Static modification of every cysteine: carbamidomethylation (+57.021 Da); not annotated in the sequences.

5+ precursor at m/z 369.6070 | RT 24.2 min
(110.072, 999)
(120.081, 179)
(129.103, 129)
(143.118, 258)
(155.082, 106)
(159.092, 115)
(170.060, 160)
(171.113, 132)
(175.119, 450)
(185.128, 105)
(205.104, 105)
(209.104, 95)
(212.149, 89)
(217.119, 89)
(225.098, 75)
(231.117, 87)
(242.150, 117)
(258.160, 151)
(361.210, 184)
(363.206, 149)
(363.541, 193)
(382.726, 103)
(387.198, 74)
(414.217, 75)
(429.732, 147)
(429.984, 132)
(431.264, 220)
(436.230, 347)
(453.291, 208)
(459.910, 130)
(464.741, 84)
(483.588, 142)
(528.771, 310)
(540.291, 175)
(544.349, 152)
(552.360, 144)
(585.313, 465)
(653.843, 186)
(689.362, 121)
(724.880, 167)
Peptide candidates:
- KPGLAAHIQTHRFPDR, very strong, 99%
Mods: none
Formula: C82H130N28O21
Theoretical neutral mass: 1842.9965 Da
Mass error: +1.1 ppm
Bond coverage: 10 of 15
From protein: Mitogen-activated protein kinase kinase kinase kinase 5 (MAP4K5, Q9Y4K4)
Residues: 589-604
Taxon: Homo sapiens
Measured neutral mass: 1842.999 Da
Peaks accounted for: 175.12 = y1; 387.20 = y3; 414.22 = y6^2+; 464.74 = y7^2+; 528.77 = y8^2+; 585.31 = y9^2+; 653.84 = y10^2+; 436.23 = y10^3+; 689.36 = y11^2+; 459.91 = y11^3+; 724.88 = y12^2+; 483.59 = y12^3+; 540.29 = y14^3+; 143.12 = GL-CO internal; 155.08 = PG internal; 171.11 = GL internal; 185.13 = LA internal; 209.10 = AH internal; 242.15 = IQ internal; 110.07 = immonium H; 120.08 = immonium F

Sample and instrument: Organism of origin: Homo sapiens. Recorded for this sample: strain: HEK293; material: cells; method: SILAC labelling; fraction: 03. Protein cleavage by trypsin. Frag. method: HCD.